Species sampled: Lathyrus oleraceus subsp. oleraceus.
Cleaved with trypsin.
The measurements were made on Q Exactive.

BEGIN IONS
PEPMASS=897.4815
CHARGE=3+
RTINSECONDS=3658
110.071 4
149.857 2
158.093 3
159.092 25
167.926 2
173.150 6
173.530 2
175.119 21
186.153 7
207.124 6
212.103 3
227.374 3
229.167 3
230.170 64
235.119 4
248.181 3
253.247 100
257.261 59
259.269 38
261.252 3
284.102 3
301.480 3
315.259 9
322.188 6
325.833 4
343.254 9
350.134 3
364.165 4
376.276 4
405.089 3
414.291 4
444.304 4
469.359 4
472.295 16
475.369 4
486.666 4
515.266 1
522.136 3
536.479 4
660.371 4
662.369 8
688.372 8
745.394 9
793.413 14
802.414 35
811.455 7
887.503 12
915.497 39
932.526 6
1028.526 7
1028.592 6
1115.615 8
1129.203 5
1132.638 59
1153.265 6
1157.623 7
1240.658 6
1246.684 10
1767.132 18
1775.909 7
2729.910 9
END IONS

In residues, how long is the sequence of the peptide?
The peptide is 19 residues long.

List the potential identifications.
{"[+229.1629]-IESEGGLIETWNPNNK[+229.1629]QFR": "99%"}

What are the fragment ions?
230.170 (whole tag) | 1132.638 (y7) | 915.497 (b7) | 802.414 (b6) | 159.092 (imm W) | 175.119 (y1) | 472.295 (b2) | 887.503 (a7) | 1246.684 (y8) | 315.259 (a1) | 745.394 (b5) | 343.254 (b1) | 1115.615 (y7-NH3) | 688.372 (b4) | 1157.623 (b9) | 1240.658 (b10-H2O) | 1028.592 (b8) | 322.188 (y2) | 444.304 (a2) | 158.093 (y1-NH3)

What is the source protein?
Legumin A2 (LEGA2, P15838, Pisum sativum), residues 46 to 64; the same sequence is also encoded elsewhere (other genes: 4).